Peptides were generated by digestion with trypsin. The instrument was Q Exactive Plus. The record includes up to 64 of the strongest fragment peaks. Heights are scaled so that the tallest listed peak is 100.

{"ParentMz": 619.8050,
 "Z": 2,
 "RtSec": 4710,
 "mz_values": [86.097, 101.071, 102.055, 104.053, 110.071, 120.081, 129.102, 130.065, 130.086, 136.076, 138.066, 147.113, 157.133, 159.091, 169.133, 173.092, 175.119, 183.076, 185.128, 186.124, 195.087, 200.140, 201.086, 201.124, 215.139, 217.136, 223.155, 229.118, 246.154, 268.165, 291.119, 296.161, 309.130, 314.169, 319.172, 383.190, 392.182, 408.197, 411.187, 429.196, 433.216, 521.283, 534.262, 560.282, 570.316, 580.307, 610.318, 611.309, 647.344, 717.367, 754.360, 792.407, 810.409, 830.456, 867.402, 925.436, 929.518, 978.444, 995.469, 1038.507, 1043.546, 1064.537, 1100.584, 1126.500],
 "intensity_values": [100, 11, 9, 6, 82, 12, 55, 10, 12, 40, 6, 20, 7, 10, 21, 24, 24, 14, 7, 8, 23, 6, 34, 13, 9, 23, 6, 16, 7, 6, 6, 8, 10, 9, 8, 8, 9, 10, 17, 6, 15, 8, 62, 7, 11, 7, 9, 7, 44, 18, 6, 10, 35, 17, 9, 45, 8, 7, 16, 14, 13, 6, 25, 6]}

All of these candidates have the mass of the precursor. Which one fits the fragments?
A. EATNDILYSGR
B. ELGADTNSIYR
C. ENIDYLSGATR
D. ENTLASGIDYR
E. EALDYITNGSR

Selected: E, EALDYITNGSR.

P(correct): 99%
Matched peaks: y1+ = 175.119 | y3+ = 319.172 | y4+ = 433.216 | y5+ = 534.262 | y6+ = 647.344 | y7+ = 810.409 | y8+ = 925.436 | y9+ = 1038.507 | b2+ = 201.086 | b3+ = 314.169 | b4+ = 429.196 | y7-H2O+ = 792.407 | b2-H2O+ = 183.076 | b3-H2O+ = 296.161 | b4-H2O+ = 411.187 | a1+ = 102.055 | a2+ = 173.092 | AL-CO internal = 157.133 | AL internal = 185.128 | LD-CO internal = 201.124 | IT internal = 215.139 | LD internal = 229.118 | LDY internal = 392.182 | Imm-L/I = 86.097 | Imm-Y = 136.076